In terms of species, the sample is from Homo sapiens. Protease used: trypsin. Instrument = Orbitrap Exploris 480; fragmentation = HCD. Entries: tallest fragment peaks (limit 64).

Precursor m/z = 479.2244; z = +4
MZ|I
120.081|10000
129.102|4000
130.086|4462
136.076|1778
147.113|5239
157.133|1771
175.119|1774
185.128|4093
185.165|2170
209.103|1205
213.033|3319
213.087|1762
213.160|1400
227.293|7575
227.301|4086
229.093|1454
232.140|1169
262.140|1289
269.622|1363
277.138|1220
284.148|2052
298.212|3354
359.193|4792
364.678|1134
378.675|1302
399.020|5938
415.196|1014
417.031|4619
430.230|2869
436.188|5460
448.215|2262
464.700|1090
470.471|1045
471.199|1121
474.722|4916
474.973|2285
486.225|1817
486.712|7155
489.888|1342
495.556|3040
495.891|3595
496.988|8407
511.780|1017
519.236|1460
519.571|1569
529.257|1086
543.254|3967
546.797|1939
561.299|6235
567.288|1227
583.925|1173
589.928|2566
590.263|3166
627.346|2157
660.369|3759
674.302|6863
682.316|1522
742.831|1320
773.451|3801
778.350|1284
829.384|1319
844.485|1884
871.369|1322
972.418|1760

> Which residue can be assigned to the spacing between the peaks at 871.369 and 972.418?
The match is threonine (T): gap 101.049, residue mass 101.048.

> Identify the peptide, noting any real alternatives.
1. HERDAFDTLFDHAPDK 99%

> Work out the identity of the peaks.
{"y1": 147.113, "y2": 262.140, "y3": 359.193, "y4": 430.230, "y5": 567.288, "y5 2+": 284.148, "y6": 682.316, "y7": 829.384, "y7 2+": 415.196, "b4 2+": 269.622, "b6 2+": 378.675, "b7": 871.369, "b7 2+": 436.188, "b8": 972.418, "b8 2+": 486.712, "b9 2+": 543.254, "b11 2+": 674.302, "b12 2+": 742.831, "b12 3+": 495.556, "b13 2+": 778.350, "b13 3+": 519.236, "b15 3+": 589.928, "y1-H2O": 129.102, "y1-NH3": 130.086, "parent-H2O 4+": 474.722, "parent-NH3 4+": 474.973, "int(HA)": 209.103, "int(PD)": 213.087, "int(FDHA)": 471.199, "immonium F": 120.081, "b12 3+ isotope": 495.891, "b13 3+ isotope": 519.571, "b15 3+ isotope": 590.263}
Probable second peptide in the scan: IALVITDGR/2 at m/z 479.29, with y1 175.119, b2 185.128, y2 232.140, b3 298.212, y4 448.215, y5 561.299, y6 660.369, y7 773.451, y8 844.485